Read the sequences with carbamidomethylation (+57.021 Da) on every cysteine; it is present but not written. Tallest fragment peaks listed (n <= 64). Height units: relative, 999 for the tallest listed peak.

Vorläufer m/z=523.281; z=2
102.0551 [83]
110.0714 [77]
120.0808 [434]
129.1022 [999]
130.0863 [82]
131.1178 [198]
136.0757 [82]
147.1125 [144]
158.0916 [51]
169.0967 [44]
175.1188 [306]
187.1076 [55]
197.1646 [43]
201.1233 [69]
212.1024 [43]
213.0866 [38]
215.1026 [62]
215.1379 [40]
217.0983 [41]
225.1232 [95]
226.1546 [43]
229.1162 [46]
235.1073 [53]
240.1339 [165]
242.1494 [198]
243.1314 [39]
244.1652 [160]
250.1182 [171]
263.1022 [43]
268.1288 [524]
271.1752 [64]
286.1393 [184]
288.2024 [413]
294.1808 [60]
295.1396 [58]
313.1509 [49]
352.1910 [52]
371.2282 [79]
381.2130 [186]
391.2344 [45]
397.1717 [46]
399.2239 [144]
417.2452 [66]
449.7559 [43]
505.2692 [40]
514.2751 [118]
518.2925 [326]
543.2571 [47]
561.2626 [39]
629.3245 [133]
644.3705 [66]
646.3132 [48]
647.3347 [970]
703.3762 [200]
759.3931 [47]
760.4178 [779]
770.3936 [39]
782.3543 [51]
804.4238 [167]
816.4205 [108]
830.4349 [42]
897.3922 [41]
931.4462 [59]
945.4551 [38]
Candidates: {"[Formyl]-EKIETELR": 0.70, "EK[Formyl]IETELR": 0.15}
The peaks do not settle the modification site.
From protein: 14-3-3 protein zeta/delta (YWHAZ, P63104)
Fragment assignments (first sequence):
102.0551,E immonium
158.0916,y1-NH3
175.1188,y1
215.1379,int. IE-CO
225.1232,int. IE-H2O
243.1314,int. IE
268.1288,b2-H2O
271.1752,y2-NH3
286.1393,b2
288.2024,y2
371.2282,a3
381.2130,b3-H2O
399.2239,b3
417.2452,y3
514.2751,p-H2O++
518.2925,y4
647.3347,y5
760.4178,y6

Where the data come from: The material is from Homo sapiens. Experimental condition: strain: VCaP; material: prostate cancer cell line. Protein cleavage by trypsin. Fragmentation was carried out by HCD, with Q Exactive Plus as the instrument.